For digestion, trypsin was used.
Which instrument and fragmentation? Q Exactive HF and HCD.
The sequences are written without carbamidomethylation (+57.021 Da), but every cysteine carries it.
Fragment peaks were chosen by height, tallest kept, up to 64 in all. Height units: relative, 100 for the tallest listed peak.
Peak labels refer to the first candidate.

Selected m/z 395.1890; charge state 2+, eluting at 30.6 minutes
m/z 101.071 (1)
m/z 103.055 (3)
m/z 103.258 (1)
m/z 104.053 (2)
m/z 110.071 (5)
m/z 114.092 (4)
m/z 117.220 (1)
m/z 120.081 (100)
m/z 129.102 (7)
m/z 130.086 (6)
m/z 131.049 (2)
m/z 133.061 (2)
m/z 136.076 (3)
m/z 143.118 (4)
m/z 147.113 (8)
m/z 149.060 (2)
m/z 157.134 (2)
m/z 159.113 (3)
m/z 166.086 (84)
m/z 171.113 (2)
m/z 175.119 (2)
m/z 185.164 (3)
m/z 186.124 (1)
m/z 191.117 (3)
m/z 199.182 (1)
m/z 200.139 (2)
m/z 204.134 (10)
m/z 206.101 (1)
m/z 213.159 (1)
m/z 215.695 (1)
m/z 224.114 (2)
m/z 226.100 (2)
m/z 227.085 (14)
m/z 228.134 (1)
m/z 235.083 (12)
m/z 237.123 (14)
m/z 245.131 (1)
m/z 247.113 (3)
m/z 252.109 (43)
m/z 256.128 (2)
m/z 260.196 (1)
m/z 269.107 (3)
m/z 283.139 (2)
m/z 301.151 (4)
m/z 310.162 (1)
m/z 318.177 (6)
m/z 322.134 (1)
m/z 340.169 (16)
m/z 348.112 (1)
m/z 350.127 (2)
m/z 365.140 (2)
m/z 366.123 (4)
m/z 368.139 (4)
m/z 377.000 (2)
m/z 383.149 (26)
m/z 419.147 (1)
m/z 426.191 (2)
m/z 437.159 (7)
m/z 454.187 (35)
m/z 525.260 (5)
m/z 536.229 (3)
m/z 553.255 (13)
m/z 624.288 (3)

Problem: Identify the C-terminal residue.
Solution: It is phenylalanine (F).

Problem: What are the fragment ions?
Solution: 166.086 = y1, 237.123 = y2, 252.109 = b2, 383.149 = b3, 454.187 = b4, 553.255 = b5, 624.288 = b6, 235.083 = b2-NH3, 365.140 = b3-H2O, 366.123 = b3-NH3, 437.159 = b4-NH3, 536.229 = b5-NH3, 224.114 = a2, 426.191 = a4, 525.260 = a5, 143.118 = internal-AV-CO, 171.113 = internal-AV, 269.107 = internal-HM, 104.053 = M immonium, 110.071 = H immonium, 120.081 = F immonium

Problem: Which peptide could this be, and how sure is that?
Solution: NHMAVAF
Probability: 0.95
Lower-ranked matches: nothing close

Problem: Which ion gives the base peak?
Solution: Peak at m/z 120.081, assigned F immonium: the immonium ion of phenylalanine.

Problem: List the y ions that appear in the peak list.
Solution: y1 and y2.

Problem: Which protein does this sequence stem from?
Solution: Cytochrome c oxidase subunit 6C (COX6C, P09669), residues 21 to 27.